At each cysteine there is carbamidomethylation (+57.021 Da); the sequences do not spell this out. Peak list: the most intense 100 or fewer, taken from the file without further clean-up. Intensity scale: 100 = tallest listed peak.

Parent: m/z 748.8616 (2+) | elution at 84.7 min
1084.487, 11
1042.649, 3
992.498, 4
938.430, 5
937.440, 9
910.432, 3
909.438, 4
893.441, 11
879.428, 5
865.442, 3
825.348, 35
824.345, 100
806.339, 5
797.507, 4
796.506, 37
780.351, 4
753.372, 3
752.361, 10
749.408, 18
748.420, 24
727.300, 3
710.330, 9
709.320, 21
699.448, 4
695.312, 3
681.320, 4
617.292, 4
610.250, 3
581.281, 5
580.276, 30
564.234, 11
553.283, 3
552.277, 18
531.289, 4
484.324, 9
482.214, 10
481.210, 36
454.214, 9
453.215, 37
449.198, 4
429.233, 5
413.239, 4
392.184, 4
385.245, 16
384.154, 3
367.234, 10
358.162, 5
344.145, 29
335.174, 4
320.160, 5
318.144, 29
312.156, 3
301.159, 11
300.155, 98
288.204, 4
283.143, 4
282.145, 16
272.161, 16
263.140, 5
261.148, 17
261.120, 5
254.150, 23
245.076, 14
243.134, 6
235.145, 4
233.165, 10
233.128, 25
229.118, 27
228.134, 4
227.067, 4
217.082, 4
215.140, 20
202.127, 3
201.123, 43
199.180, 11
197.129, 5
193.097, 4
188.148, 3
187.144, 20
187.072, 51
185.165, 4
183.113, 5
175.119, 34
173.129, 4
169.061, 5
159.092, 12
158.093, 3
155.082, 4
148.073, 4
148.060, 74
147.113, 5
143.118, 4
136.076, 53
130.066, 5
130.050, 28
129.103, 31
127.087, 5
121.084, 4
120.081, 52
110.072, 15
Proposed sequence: EGLIPYGYVEDIE (0.98)
Modifications: none; Elemental formula: C69H101N13O24; Monoisotopic mass: 1495.7082 Da; Source protein: Protein kinase C and casein kinase substrate in neurons protein 1 (DPMN_000931, A0A9D4MJ40); Protein positions: 493-505; Species: Dreissena polymorpha; Precursor neutral mass: 1495.709 Da; Order not shown by the fragments: E1-G2, P5-Y8, V9-D11
Peak assignments: 148.060 (y1) | 261.148 (y2) | 1084.487 (y9) | 187.072 (b2) | 300.155 (b3) | 413.239 (b4) | 893.441 (b8) | 130.050 (y1-H2O) | 243.134 (y2-H2O) | 358.162 (y3-H2O) | 169.061 (b2-H2O) | 282.145 (b3-H2O) | 272.161 (a3) | 385.245 (a4) | 865.442 (a8) | 318.144 (internal-PYG) | 320.160 (internal-GYV) | 344.145 (internal-VED) | 384.154 (internal-YGY) | 392.184 (internal-YVE) | 481.210 (internal-PYGY) | 580.276 (internal-PYGYV) | 709.320 (internal-PYGYVE) | 136.076 (Y immonium) | 301.159 (b3 13C) | 482.214 (internal-PYGY 13C) | 581.281 (internal-PYGYV 13C) | 710.330 (internal-PYGYVE 13C)

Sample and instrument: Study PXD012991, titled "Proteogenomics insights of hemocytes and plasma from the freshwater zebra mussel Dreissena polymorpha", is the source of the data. The material is from Dreissena polymorpha. Proteins run briefly into SDS-PAGE, excised as a single band, trypsin digested; peptides analysed by LC-MS/MS on a Q Exactive HF. Peptides were generated by digestion with trypsin.